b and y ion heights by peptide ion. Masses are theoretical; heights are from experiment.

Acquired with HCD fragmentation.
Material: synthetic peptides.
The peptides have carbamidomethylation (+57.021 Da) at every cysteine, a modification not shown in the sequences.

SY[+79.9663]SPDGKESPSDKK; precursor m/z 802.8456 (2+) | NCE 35
147.11 180 y1
275.21 529 y2
331.07 999 b2
390.23 40 y3
418.10 699 b3
488.26 70 y9(2+)
545.77 40 y10(2+)
574.32 390 y5
594.30 310 y11(2+)
630.18 90 b5
637.81 430 y12(2+)
661.35 280 y6
687.20 30 b6
790.39 190 y7
815.30 30 b7
918.49 40 y8
944.34 40 b8
975.51 380 y9
1031.37 90 b9
1090.54 160 y10
1187.59 500 y11
1274.62 120 y12
1330.48 110 b12

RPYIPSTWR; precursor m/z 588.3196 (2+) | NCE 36
175.12 579 y1
254.16 30 b2
323.67 30 y5(2+)
361.20 70 y2
417.22 80 b3
462.25 30 y3
510.27 60 y8(2+)
530.31 300 b4
549.28 40 y4
646.33 709 y5
714.39 120 b6
759.41 190 y6
815.44 320 b7
922.48 230 y7
1001.52 140 b8
1019.53 999 y8

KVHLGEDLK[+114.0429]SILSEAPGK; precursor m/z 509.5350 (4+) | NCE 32
147.11 90 y1
151.10 20 y3(2+)
186.62 20 y4(2+)
204.13 100 y2
228.17 30 b2
268.17 20 b5(2+)
294.65 30 y6(2+)
301.19 999 y3
332.69 40 b6(2+)
351.20 30 y7(2+)
365.23 140 b3
372.22 360 y4
390.21 150 b7(2+)
407.89 20 b10(3+)
446.75 120 b8(2+)
478.31 60 b4
501.27 170 y5
567.82 110 b9(2+)
572.32 50 y10(2+)
588.30 889 y6
603.32 20 y16(3+)
611.33 170 b10(2+)
628.86 30 y11(2+)
664.38 70 b6
667.88 90 b11(2+)
686.38 20 y12(2+)
701.38 490 y7
767.93 20 b13(2+)
779.40 130 b7
814.47 60 y8
892.49 150 b8
901.50 90 y9
1134.63 20 b9

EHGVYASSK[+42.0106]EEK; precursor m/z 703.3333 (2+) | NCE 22
147.11 50 y1
267.11 999 b2
276.16 110 y2
324.13 190 b3
423.20 619 b4
575.30 40 y4
586.26 220 b5
630.28 20 b11(2+)
638.81 360 y11(2+)
657.30 170 b6
662.34 130 y5
744.33 50 b7
749.37 350 y6
820.40 440 y7
983.47 939 y8
1001.47 20 b9
1082.54 120 y9
1130.51 60 b10
1139.56 999 y10
1259.55 50 b11

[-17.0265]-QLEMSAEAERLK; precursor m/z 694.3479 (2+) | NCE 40
147.11 90 y1
225.12 450 b2
260.20 60 y2
354.17 889 b3
373.21 30 y6(2+)
408.73 50 y7(2+)
416.30 190 y3
452.25 60 y8(2+)
485.21 40 b4
517.77 30 y9(2+)
545.34 150 y4
572.24 70 b5
582.29 10 y10(2+)
616.38 559 y5
745.42 470 y6
816.46 599 y7
903.49 999 y8
1034.53 230 y9
1128.50 30 b10
1163.57 50 y10

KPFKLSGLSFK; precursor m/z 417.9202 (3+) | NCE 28
147.11 150 y1
226.15 20 b2
294.18 50 y2
307.70 10 b5(2+)
373.22 80 b3
381.21 80 y3
440.27 80 y8(2+)
479.79 10 b9(2+)
494.30 30 y4
501.32 30 b4
513.80 120 y9(2+)
551.32 120 y5
553.32 90 b10(2+)
562.33 999 y10(2+)
638.35 200 y6
751.43 160 y7
879.53 130 y8
1026.60 60 y9

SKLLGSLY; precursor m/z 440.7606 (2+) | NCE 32
182.08 999 y1
216.13 150 b2
295.17 140 y2
329.22 140 b3
442.30 150 b4
499.32 100 b5
586.36 270 b6
699.44 90 b7
793.48 10 y7

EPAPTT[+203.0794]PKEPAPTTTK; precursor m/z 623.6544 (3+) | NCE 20
358.20 263 y7(2+)
535.30 305 y10(2+)
547.31 105 y5
687.36 84 y11(2+)
715.40 399 y7
737.89 95 y12(2+)
786.41 999 y13(2+)
821.93 441 y14(2+)
1069.59 63 y10

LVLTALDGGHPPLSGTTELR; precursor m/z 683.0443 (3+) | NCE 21
213.16 509 b2
288.20 20 y2
326.24 120 b3
427.29 70 b4
498.33 70 b5
535.80 70 y10(2+)
604.33 10 y11(2+)
611.41 40 b6
632.84 20 y12(2+)
642.87 10 b13(2+)
661.35 150 y13(2+)
676.36 10 y6
718.86 260 y14(2+)
726.44 20 b7
763.39 10 y7
775.40 390 y15(2+)
810.92 370 y16(2+)
861.44 579 y17(2+)
917.99 999 y18(2+)
967.52 40 y19(2+)
977.54 20 b10
1070.58 40 y10

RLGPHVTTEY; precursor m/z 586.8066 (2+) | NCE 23
182.08 64 y1
311.12 64 y2
330.70 64 b6(2+)
381.22 97 b7(2+)
412.17 64 y3
431.75 97 b8(2+)
496.27 999 b9(2+)
513.22 129 y4
561.33 129 b5
612.29 32 y5
660.39 322 b6
761.44 129 b7
862.49 97 b8
991.53 64 b9

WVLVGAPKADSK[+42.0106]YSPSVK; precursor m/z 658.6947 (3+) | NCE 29
147.11 60 y1
246.18 30 y2
286.15 619 b2
333.21 20 y3
399.24 220 b3
430.27 180 y4
498.31 20 b4
517.30 90 y5
626.33 30 y11(2+)
674.86 599 y12(2+)
680.36 70 y6
710.38 100 y13(2+)
738.89 669 y14(2+)
788.42 509 y15(2+)
844.96 999 y16(2+)
850.47 50 y7
894.50 120 y17(2+)
937.50 60 y8
1052.53 80 y9
1123.56 120 y10
1251.66 30 y11
1348.71 110 y12
1476.77 10 y14

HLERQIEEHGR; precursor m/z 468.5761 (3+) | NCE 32
175.12 50 y1
185.10 10 y3(2+)
232.14 40 y2
251.15 120 b2
268.65 30 b4(2+)
332.68 60 b5(2+)
369.20 120 y3
389.22 40 b6(2+)
453.74 60 b7(2+)
498.24 90 y4
512.77 90 y8(2+)
518.26 50 b8(2+)
536.29 10 b4
577.29 549 y9(2+)
586.79 20 b9(2+)
615.30 20 b10(2+)
627.28 110 y5
633.83 999 y10(2+)
664.35 10 b5
740.37 40 y6
868.43 30 y7
906.48 20 b7
1035.52 30 b8

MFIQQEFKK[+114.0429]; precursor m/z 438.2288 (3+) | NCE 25
261.16 370 y1
268.66 30 y3(2+)
279.12 999 b2
389.25 150 y2
392.20 190 b3
397.21 60 y5(2+)
461.24 310 y6(2+)
517.79 400 y7(2+)
520.26 110 b4
536.32 360 y3
591.32 360 y8(2+)
648.32 90 b5
665.36 320 y4
793.42 559 y5
921.48 270 y6
924.43 20 b7
1034.56 10 y7